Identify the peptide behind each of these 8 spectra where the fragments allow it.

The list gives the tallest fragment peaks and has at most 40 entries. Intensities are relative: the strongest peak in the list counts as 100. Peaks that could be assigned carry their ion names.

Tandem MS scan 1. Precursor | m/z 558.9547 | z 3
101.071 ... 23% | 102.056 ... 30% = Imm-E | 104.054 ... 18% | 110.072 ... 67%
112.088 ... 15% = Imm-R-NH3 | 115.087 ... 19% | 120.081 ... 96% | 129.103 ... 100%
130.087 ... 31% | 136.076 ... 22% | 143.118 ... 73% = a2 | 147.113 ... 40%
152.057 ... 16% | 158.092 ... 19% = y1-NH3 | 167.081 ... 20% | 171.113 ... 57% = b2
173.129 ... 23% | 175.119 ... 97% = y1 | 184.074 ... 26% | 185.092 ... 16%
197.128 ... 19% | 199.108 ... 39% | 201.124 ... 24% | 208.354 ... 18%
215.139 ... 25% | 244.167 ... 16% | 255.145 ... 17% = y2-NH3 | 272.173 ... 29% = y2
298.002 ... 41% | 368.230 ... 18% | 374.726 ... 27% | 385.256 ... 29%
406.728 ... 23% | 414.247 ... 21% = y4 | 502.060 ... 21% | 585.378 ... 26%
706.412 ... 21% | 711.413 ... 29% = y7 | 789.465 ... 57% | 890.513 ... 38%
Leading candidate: GIESLLS(ph)PSPSLAAPR, 50%; else GIESLLSPS(ph)PSLAAPR, 30%; else GIES(ph)LLSPSPSLAAPR, 5%
Organism: Neurospora crassa

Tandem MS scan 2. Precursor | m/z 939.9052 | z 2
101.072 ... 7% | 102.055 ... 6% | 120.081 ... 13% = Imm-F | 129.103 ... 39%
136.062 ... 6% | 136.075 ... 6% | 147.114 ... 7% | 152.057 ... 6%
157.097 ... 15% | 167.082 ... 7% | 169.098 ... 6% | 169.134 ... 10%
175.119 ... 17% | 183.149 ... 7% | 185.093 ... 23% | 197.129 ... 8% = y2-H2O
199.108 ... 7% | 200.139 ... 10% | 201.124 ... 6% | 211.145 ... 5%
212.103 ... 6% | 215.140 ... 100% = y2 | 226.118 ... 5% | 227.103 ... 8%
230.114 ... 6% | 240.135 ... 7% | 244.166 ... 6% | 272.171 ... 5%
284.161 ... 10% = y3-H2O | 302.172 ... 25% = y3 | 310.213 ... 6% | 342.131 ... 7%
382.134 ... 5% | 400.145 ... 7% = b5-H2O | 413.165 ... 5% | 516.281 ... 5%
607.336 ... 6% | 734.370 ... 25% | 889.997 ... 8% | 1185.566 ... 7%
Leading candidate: TGSGDLS(ph)GGVRS(ph)FPVSPV, 15%; else TGS(ph)GDLSGGVRS(ph)FPVSPV, 15%; else TGSGDLS(ph)GGVRSFPVS(ph)PV, 10%; else TGS(ph)GDLS(ph)GGVRSFPVSPV, 5%; else none of these, 55%

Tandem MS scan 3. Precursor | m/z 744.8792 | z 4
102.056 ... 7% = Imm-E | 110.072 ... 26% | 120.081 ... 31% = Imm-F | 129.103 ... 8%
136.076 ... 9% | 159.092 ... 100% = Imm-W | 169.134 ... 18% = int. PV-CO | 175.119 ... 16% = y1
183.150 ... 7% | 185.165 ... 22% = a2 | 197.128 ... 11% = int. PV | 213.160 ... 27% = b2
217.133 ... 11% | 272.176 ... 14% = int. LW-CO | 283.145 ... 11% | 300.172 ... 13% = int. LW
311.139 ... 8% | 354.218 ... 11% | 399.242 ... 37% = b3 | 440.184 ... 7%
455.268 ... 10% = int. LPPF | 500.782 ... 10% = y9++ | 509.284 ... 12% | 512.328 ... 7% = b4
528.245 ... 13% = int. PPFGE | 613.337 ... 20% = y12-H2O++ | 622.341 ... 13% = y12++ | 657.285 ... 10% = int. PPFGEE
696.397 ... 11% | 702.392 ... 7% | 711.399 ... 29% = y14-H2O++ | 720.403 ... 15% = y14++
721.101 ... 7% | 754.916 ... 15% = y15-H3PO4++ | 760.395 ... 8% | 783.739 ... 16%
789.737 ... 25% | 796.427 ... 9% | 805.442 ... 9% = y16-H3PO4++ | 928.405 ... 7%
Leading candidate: VLWLPPFGEETTS(ph)PVAATPIRPSTSSR, 50%; else VLWLPPFGEETTSPVAAT(ph)PIRPSTSSR, 35%; else none of these, 15%
Organism: Neurospora crassa

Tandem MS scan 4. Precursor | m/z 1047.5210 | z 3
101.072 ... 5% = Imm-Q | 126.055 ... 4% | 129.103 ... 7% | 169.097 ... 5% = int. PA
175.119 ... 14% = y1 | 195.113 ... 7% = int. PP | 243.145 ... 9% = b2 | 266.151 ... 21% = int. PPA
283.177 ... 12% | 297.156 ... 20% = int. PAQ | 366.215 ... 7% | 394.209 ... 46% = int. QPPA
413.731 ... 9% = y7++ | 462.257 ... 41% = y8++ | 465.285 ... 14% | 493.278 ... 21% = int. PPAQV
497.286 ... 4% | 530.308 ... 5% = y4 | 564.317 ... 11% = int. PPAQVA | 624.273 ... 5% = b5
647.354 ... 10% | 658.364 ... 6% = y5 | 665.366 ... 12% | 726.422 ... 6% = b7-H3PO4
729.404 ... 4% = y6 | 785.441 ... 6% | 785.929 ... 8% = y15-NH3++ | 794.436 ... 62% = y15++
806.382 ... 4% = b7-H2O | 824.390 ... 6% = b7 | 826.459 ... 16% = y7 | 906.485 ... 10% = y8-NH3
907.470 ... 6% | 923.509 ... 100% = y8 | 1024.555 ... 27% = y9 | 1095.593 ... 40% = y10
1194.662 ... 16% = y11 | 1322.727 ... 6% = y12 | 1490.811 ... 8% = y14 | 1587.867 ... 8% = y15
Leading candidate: KNS(ph)TLSITSNANNQPPAQVATPPAQQQVR, 75%; else KNST(ph)LSITSNANNQPPAQVATPPAQQQVR, 20%
Organism: Neurospora crassa

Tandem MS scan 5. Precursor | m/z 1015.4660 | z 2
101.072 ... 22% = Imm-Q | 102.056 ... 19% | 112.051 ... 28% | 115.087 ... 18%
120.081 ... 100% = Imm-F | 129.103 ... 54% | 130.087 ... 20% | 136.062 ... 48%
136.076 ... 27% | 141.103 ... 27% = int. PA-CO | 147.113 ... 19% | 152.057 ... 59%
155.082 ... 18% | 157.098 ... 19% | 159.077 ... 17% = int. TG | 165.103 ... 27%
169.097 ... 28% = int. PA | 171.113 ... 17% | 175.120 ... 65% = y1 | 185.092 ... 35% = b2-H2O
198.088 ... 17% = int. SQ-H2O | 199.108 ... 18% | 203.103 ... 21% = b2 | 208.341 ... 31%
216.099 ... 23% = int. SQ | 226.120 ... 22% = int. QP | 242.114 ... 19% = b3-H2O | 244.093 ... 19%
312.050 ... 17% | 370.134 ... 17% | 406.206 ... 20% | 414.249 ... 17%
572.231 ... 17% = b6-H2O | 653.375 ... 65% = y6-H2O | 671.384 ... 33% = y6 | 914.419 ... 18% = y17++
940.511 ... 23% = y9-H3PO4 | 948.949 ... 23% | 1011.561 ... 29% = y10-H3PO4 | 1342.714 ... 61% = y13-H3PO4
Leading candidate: TTGDSQPSFASS(ph)LPASQLR, 40%; else TTGDSQPSFAS(ph)SLPASQLR, 30%; else TTGDSQPSFASSLPAS(ph)QLR, 20%
Organism: Neurospora crassa

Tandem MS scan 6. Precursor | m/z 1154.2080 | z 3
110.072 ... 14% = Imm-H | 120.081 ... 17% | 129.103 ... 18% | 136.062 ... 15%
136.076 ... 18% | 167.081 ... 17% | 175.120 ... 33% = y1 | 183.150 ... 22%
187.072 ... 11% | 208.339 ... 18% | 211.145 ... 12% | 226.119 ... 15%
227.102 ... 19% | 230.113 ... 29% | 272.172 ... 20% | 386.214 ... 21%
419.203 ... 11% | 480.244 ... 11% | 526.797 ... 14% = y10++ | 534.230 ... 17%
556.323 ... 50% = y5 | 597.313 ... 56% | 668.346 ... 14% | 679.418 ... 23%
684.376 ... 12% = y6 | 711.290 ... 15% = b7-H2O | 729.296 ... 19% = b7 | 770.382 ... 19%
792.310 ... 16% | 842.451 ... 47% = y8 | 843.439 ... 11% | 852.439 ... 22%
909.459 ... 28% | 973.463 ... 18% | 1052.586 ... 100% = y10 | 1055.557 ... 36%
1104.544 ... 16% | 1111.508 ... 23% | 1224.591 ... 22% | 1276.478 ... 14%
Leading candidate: SQHSMSAIGSGQASGTGSVASPELT(ph)PIGTQPANVR, 20%; else SQHSMSAIGSGQASGTGSVAS(ph)PELTPIGTQPANVR, 20%; else none of these, 60%

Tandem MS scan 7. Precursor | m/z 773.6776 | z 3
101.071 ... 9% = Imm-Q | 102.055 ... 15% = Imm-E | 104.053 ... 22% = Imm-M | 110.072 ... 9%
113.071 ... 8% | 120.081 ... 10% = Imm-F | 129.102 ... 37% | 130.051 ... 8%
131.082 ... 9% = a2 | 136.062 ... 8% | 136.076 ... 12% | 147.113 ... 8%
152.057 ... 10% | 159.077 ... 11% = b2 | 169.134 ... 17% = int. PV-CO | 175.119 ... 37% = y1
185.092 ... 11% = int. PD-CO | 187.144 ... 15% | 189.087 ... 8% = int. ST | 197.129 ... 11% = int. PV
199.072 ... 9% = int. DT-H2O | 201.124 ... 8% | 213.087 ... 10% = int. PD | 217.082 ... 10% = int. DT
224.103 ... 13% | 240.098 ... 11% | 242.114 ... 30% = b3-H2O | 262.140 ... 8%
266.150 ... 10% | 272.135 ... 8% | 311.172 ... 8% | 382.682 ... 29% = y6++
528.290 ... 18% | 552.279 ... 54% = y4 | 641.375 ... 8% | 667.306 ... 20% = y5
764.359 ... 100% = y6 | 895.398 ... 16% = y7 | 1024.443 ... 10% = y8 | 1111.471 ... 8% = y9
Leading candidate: ASTIQS(ph)PVKDTSEMPDTFER, 75%; else AST(ph)IQSPVKDTSEMPDTFER, 5%; else ASTIQSPVKDT(ph)SEMPDTFER, 5%; else none of these, 15%
Organism: Neurospora crassa

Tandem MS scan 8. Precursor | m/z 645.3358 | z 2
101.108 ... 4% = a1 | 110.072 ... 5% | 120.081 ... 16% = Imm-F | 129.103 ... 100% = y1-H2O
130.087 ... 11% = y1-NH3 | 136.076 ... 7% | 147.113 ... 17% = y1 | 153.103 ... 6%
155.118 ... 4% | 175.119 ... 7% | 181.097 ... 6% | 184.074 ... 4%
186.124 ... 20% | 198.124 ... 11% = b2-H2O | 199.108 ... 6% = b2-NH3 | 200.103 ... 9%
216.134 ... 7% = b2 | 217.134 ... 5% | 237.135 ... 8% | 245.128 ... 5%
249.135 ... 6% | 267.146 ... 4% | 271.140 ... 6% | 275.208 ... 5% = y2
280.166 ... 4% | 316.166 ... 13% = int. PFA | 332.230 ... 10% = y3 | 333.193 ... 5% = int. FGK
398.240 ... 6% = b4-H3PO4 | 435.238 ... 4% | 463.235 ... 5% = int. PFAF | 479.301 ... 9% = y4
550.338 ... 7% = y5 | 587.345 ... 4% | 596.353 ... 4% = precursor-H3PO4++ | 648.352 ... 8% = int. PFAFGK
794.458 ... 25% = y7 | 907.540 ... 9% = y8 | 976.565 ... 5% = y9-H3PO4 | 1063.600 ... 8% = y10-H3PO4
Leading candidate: KSS(ph)LPFAFGKK, 98%
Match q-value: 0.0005; Organism: Neurospora crassa

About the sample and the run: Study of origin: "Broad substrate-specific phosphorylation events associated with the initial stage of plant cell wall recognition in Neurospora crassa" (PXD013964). Species: Neurospora crassa. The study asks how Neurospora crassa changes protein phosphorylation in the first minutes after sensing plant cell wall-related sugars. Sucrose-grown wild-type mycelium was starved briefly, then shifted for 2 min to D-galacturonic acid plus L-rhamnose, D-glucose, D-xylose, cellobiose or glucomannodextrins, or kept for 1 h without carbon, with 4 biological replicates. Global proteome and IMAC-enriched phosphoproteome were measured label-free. Proteins were subjected to digestion with trypsin. Acquisition instrument: Q Exactive.